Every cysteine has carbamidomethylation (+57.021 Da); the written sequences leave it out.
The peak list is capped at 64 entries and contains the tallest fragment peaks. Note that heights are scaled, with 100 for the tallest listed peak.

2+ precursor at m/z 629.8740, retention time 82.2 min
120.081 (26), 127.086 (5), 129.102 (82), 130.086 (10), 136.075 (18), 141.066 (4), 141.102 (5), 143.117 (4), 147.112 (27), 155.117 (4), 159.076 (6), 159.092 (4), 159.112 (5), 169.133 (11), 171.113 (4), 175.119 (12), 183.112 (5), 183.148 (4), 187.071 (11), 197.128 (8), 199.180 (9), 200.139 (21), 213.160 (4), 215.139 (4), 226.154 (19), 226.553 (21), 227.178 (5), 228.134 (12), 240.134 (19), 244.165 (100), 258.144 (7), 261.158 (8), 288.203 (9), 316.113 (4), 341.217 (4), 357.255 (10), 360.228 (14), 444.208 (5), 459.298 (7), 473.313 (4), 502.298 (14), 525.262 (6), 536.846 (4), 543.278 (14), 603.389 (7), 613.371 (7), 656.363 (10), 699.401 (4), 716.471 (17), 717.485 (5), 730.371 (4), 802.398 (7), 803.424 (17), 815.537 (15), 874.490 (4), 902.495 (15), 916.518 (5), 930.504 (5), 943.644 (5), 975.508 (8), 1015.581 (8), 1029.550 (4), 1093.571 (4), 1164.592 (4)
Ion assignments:
m/z 120.081: F immonium
m/z 129.102: y1-H2O
m/z 130.086: y1-NH3
m/z 147.112: y1
m/z 159.076: a2
m/z 187.071: b2
m/z 213.160: int VL
m/z 226.154: y2-H2O
m/z 240.134: int EK-H2O
m/z 244.165: y2
m/z 258.144: int EK
m/z 261.158: int LF
m/z 316.113: b3
m/z 357.255: y3
m/z 360.228: int VLF
m/z 444.208: b4
m/z 459.298: int VLFV
m/z 473.313: int LFVL
m/z 525.262: b5-H2O
m/z 536.846: y9^2
m/z 543.278: b5
m/z 603.389: y5
m/z 656.363: b6
m/z 716.471: y6
m/z 803.424: b7
m/z 815.537: y7
m/z 902.495: b8
m/z 943.644: y8
m/z 1015.581: b9
ID: ADEKVLFVLPK [secure]
Elemental formula: C60H99N13O16 | Share of listed intensity explained: 66% | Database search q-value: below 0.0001 | Protein: Large ribosomal subunit protein uL4 (rplD, H9UD96) | Position in protein: 149-159 | Taxon: Fervidobacterium pennivorans | Cleavage: one end was not made by the enzyme

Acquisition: Sample: Fervidobacterium pennivorans DSM 9078. Sample conditions: strain: DSM 9078; genome: CP003260. Proteins were cut into peptides with trypsin. Measured on Orbitrap Exploris 480.